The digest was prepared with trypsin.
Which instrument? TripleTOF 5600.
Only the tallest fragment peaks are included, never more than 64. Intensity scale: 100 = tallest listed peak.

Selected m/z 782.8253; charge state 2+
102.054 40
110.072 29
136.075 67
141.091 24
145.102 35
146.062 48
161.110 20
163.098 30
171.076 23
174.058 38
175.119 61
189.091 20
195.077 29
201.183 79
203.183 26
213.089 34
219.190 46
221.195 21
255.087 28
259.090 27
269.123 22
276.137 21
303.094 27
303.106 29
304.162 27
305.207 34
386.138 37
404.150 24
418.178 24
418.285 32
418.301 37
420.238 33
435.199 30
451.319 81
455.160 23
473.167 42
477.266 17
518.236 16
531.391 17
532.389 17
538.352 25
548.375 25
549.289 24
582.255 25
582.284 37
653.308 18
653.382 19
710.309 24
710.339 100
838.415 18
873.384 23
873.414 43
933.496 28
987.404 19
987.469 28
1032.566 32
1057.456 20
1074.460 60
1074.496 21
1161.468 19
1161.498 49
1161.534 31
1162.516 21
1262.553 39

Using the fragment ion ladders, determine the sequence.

The neutral mass of the precursor (m/z 782.8253, 2+) is 1563.636 Da.

Start at 19.018 (water plus a proton) and follow the y series from the C-terminus:
y1 175.119: +156.101 = R
y2 304.162: +129.043 = E
y3 435.199: +131.037 = M
y5 653.308: +218.109 = maybe A + F; order not shown
y6 710.339: +57.031 = G
y7 873.384: +163.045 = Y
y9 1074.460: +201.076 = maybe N + S; order not shown
y10 1161.498: +87.038 = S
y11 1262.553: +101.055 = T
Last y ion to whole peptide (MH+): 302.09 = residues not identified by this step

For the b series, read from the N-terminus and start from a proton (1.007):
b1 174.058: +173.051 = M with the terminal +42.01
b2 303.106: +129.048 = E
b3 404.150: +101.044 = T

These singly charged ions give only part of the sequence: [+42.0106]-METS<201.076>YG<218.109>MER.

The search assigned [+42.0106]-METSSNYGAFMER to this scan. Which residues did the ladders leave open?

201.076 = SN (calculated 201.075)
218.109 = AF (calculated 218.106)
Its calculated mass is 1563.633 Da, and the precursor gives 1563.636.

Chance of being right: 99%
Peak assignments: 102.054 imm(E), 136.075 imm(Y), 146.062 a1, 174.058 b1, 175.119 y1, 303.106 b2, 304.162 y2, 386.138 b3-H2O, 404.150 b3, 418.178 y3-NH3, 435.199 y3, 473.167 b4-H2O, 653.308 y5, 710.339 y6, 873.384 y7, 1057.456 y9-NH3, 1074.460 y9, 1161.498 y10, 1262.553 y11